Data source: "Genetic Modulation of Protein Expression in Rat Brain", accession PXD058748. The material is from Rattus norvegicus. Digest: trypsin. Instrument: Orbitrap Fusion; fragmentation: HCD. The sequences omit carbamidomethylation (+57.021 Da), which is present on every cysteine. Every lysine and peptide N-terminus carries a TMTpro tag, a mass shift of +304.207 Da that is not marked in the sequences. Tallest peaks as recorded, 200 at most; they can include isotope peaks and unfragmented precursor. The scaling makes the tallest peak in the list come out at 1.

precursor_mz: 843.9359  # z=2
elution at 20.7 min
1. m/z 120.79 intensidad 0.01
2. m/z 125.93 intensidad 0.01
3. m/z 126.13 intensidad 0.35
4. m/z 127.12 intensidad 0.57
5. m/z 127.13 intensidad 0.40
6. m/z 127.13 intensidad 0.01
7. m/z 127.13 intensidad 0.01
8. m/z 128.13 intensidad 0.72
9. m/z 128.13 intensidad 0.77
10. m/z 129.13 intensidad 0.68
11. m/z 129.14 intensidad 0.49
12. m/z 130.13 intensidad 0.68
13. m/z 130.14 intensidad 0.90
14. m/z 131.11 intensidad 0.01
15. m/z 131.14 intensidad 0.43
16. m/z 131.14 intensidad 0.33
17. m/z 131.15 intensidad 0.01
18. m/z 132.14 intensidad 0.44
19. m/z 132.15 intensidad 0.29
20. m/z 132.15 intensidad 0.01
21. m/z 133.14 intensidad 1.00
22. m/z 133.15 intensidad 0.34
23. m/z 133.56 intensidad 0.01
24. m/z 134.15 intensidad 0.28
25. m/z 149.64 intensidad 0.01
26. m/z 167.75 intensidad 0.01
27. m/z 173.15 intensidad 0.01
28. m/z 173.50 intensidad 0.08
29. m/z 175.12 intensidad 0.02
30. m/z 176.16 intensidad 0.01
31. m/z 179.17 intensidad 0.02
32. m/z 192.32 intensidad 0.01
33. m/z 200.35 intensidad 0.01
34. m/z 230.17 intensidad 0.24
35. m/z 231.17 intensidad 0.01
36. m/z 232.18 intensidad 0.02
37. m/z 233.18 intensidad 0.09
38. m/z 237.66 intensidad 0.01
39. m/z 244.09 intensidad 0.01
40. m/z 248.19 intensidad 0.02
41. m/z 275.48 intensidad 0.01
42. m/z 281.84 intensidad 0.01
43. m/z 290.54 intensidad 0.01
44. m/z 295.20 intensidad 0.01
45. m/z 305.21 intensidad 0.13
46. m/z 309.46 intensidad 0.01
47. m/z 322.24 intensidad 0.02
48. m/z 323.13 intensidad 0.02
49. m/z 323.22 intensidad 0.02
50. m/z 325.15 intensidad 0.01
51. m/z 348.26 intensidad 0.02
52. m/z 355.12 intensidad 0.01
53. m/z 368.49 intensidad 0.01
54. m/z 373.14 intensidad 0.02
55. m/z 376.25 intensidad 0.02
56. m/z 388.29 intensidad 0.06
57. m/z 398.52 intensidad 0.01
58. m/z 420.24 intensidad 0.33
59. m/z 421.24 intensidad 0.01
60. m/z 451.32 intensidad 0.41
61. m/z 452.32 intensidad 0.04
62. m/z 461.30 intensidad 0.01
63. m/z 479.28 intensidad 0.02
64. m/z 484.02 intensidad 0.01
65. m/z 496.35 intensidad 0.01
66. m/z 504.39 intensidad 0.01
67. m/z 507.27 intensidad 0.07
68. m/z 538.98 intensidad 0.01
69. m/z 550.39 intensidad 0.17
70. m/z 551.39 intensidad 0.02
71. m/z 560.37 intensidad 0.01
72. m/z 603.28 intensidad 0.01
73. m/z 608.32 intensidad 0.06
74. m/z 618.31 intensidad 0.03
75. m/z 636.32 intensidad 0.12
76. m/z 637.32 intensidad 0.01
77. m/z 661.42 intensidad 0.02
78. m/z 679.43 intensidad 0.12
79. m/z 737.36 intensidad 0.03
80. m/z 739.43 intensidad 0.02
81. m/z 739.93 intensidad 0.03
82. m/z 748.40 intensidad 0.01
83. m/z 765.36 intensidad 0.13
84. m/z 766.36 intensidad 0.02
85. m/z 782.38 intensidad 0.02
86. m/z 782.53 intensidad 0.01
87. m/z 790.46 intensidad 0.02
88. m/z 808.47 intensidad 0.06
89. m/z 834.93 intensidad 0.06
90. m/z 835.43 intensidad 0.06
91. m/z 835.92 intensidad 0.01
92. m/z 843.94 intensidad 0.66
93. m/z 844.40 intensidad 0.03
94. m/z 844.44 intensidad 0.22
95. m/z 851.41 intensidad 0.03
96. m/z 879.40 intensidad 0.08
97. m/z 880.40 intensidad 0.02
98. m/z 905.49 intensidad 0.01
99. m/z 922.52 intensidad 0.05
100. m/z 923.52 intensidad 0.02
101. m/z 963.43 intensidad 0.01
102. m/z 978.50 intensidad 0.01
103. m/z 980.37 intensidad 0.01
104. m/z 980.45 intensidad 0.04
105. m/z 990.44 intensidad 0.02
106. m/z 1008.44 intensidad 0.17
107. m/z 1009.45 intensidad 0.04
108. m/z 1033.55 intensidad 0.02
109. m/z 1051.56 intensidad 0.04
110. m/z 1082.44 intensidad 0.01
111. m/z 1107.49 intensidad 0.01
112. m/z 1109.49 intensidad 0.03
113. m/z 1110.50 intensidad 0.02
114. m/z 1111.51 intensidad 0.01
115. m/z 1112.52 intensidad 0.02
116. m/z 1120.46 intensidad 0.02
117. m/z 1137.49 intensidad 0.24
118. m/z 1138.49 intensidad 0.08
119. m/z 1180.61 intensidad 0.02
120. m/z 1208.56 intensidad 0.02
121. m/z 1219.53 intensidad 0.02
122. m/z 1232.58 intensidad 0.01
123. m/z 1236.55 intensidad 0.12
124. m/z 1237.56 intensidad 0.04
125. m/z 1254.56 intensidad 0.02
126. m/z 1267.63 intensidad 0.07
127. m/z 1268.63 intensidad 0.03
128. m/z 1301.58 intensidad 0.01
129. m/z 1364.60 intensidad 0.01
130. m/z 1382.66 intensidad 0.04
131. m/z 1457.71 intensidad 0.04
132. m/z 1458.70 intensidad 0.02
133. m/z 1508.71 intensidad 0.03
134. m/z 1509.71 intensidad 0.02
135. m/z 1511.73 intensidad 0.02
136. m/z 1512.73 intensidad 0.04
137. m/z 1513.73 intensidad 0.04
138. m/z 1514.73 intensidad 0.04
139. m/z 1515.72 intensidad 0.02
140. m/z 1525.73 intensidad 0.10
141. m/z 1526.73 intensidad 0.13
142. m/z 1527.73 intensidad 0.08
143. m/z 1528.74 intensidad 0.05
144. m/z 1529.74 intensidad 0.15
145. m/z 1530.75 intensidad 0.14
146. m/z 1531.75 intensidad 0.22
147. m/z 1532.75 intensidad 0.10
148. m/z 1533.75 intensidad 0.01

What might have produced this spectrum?
#1 DSEENEEVK, probability 0.99

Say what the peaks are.
y1+ 451.32; y2+ 550.39; y3+ 679.43; y4+ 808.47; y5+ 922.52; y6+ 1051.56; y7+ 1180.61; y8+ 1267.63; b1+ 420.24; b2+ 507.27; b3+ 636.32; b4+ 765.36; b5+ 879.40; b6+ 1008.44; b7+ 1137.49; b8+ 1236.55; y3-H2O+ 661.42; y4-H2O+ 790.46; y5-NH3+ 905.49; y6-H2O+ 1033.55; b3-H2O+ 618.31; b6-H2O+ 990.44; b7-NH3+ 1120.46; b8-NH3+ 1219.53; a2+ 479.28; a3+ 608.32; a4+ 737.36; a5+ 851.41; a6+ 980.45; a7+ 1109.49; a8+ 1208.56; prec-H2O++ 834.93; prec++ 843.94; int. EN 244.09; int. EEN-H2O 355.12; int. EEN 373.14; cleaved tag 305.21; reporter ion 126.13; reporter ion 127.12; reporter ion 127.13; reporter ion 127.13; reporter ion 127.13; reporter ion 128.13; reporter ion 128.13; reporter ion 129.13; reporter ion 129.14; reporter ion 130.13; reporter ion 130.14; reporter ion 131.14; reporter ion 131.14; reporter ion 131.15; reporter ion 132.14; reporter ion 132.15; reporter ion 132.15; reporter ion 133.14; reporter ion 133.15; reporter ion 134.15; b1+ isotope 421.24; y1+ isotope 452.32; y2+ isotope 551.39; b3+ isotope 637.32; b4+ isotope 766.36; prec-H2O++ isotope 835.43; prec-H2O++ 2nd isotope 835.92; prec++ isotope 844.44; y5+ isotope 923.52; b6+ isotope 1009.45; a7+ isotope 1110.50; a7+ 2nd isotope 1111.51; a7+ 3rd isotope 1112.52; b7+ isotope 1138.49; b8+ isotope 1237.56; y8+ isotope 1268.63